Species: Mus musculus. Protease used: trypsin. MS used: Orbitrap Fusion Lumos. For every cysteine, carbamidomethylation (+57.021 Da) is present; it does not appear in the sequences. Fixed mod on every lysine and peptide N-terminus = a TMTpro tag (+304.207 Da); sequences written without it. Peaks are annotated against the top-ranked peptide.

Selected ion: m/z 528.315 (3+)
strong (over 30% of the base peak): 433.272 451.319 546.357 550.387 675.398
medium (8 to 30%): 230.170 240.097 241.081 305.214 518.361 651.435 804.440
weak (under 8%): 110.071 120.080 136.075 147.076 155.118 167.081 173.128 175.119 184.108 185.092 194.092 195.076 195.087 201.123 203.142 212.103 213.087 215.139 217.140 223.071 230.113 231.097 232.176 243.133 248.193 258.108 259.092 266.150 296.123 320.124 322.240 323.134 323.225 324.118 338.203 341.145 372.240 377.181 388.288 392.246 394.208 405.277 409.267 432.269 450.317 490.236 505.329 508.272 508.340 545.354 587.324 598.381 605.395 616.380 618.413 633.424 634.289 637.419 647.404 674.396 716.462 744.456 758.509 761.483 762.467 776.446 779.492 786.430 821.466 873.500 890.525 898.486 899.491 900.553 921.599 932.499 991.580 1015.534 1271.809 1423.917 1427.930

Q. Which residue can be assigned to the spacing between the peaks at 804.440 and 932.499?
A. The gap comes to 128.059. The residue that fits is glutamine (Q), residue mass 128.059.

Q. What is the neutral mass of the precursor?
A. (m/z − 1.00728) × 3 = 1581.923 Da.

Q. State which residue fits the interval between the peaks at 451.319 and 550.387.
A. Here the gap is 99.068, a match for valine (V) with its residue mass of 99.068.

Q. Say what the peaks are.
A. 173.13 internal TV-CO; 201.12 internal TV; 212.10 internal QT-H2O; 215.14 internal IE-CO; 230.11 internal QT; 231.10 internal EE-CO; 240.10 internal EQ-H2O; 241.08 internal EE-H2O; 243.13 internal IE; 258.11 internal EQ; 259.09 internal EE; 305.21 intact tag; 405.28 a1; 433.27 b1; 451.32 y1; 518.36 a2; 546.36 b2; 550.39 y2; 633.42 y3-H2O; 647.40 a3; 651.44 y3; 675.40 b3; 761.48 y4-H2O; 762.47 y4-NH3; 776.45 a4; 779.49 y4; 786.43 b4-H2O; 804.44 b4; 890.53 y5-H2O; 932.50 b5; 1015.53 b6-H2O

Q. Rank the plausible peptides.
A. QIEEQTVK
P(correct): 99%
Competing matches: none